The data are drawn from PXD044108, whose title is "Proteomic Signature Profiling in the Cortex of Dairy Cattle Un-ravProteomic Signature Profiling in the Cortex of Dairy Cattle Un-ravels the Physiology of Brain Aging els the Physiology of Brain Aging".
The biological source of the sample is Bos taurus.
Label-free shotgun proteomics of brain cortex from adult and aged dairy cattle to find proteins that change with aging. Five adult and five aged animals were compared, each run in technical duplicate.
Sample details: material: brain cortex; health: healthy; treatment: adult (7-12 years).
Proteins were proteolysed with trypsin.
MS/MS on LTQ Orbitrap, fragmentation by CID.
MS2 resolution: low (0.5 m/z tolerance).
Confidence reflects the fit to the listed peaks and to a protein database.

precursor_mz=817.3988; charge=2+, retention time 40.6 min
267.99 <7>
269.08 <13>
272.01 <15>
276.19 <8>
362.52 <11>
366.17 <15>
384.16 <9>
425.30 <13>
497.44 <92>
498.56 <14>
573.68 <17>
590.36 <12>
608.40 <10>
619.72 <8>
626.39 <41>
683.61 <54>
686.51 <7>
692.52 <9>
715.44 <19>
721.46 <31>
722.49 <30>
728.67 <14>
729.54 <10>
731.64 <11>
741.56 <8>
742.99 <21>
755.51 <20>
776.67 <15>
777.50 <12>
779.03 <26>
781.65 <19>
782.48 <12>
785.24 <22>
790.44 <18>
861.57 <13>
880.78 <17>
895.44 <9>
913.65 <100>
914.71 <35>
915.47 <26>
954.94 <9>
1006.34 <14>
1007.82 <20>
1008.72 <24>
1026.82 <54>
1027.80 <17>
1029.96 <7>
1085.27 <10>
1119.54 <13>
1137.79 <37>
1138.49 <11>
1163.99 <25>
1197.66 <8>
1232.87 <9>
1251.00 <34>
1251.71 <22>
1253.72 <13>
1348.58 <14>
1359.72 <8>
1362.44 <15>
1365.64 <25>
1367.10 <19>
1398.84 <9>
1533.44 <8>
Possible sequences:
1. MHDSHLSAEEPKPR - strong
Modified residues: none
Formula: C68H108N22O23S
Theoretical neutral mass: 1632.7678 Da
Mass error: +9.3 ppm
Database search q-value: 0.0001
Protein's organism: Bos taurus
Observed mass: 1632.783 Da
Residues the ladder does not order: M1-H2, S7-A8, P11-R14
Peak labels:
ion	m/z
y4	497.44
y5	626.39
y6	755.51
y8	913.65
y9	1026.82
y10	1163.99
y11	1251.00
y12	1365.64
y12 2+	683.61
b2	269.08
b3	384.16
b5	608.40
b6	721.46
b10	1137.79
y11-H2O	1232.87
b3-H2O	366.17
b5-H2O	590.36
b7-H2O	790.44
b8-H2O	861.57
b10-H2O	1119.54
b9 or y9-H2O	1008.72
y4 iso1	498.56
y8 iso1	914.71
y9 iso1	1027.80